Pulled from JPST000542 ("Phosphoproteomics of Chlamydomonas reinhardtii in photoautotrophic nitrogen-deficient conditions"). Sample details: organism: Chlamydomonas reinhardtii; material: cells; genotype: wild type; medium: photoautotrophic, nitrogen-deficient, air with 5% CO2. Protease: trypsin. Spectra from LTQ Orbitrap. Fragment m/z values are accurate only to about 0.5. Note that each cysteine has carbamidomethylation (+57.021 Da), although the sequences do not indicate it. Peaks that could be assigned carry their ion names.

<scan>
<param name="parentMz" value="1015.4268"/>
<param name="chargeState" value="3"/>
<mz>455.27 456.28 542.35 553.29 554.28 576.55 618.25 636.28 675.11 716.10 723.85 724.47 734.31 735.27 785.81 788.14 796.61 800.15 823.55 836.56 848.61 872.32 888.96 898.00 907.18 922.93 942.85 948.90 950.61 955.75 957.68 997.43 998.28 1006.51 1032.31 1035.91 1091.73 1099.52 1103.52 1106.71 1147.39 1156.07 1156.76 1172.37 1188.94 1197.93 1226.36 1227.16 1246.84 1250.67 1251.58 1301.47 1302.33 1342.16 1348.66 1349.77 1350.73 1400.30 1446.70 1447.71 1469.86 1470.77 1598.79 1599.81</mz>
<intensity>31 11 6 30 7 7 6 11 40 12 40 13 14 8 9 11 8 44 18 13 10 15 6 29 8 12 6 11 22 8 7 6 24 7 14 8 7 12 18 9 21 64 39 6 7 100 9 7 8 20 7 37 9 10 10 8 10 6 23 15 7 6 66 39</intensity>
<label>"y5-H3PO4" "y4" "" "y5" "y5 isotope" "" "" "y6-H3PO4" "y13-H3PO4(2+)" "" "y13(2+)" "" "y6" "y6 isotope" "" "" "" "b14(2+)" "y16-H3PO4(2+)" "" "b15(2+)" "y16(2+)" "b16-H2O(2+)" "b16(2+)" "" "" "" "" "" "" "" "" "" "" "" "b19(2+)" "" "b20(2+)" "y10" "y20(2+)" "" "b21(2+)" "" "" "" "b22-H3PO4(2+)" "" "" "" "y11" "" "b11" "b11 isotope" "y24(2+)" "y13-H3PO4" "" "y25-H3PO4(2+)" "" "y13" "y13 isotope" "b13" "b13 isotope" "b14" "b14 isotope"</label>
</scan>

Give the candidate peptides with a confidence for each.
VM[Oxidation]DTIQESHDEPAEPVFAGQLT[Phospho]PGGS[Phospho]R
Probability correct: 99%

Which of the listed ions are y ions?
y4, y5, y6, y10, y11, y13, y16, y20 and y24.